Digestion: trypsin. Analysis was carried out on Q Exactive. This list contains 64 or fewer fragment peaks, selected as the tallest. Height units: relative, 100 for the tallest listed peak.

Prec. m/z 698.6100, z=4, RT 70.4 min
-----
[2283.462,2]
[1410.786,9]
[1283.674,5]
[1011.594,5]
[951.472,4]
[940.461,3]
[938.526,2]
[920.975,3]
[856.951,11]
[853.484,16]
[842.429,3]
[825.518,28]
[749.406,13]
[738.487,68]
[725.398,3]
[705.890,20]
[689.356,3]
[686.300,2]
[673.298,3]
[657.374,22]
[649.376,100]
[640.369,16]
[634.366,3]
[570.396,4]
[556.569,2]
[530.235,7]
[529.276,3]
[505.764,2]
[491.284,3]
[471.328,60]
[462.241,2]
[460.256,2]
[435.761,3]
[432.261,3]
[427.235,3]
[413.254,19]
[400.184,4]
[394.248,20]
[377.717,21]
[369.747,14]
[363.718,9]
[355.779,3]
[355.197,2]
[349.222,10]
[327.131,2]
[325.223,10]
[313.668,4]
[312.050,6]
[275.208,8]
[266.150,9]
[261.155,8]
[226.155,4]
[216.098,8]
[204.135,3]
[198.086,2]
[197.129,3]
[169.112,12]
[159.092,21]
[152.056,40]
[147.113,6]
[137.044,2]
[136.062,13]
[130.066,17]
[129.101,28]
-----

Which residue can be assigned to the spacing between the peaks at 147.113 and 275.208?
The difference is 128.095, which corresponds to lysine (K), residue mass 128.095.

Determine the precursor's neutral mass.
The value is 2790.411 Da, the product of (m/z − 1.00728) and 4.

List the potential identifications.
KPPAPPS(ph)PVQSQSPSTNWSPAVPVKK
How sure: high, 99%

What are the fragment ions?
- 129.101: y1-18
- 147.113: y1
- 159.092: Imm-W
- 197.129: int PV
- 198.086: int QS-18
- 216.098: int QS
- 226.155: b2
- 266.150: int PPA
- 275.208: y2
- 325.223: int PVK
- 355.197: int SPAV
- 369.747: y7^2+
- 377.717: b8-98^2+
- 394.248: b4
- 400.184: int SQSP
- 460.256: int PPAPP
- 471.328: y4
- 491.284: b10-98^2+
- 570.396: y5
- 673.298: int PSTNWS
- 705.890: y13^2+
- 738.487: y7
- 749.406: y14^2+
- 825.518: y8
- 853.484: b9-98
- 856.951: y16^2+
- 920.975: y17^2+
- 951.472: b9
- 1011.594: y9
- 1283.674: b13-98
- 1410.786: y13

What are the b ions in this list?
b2, b4 and b9.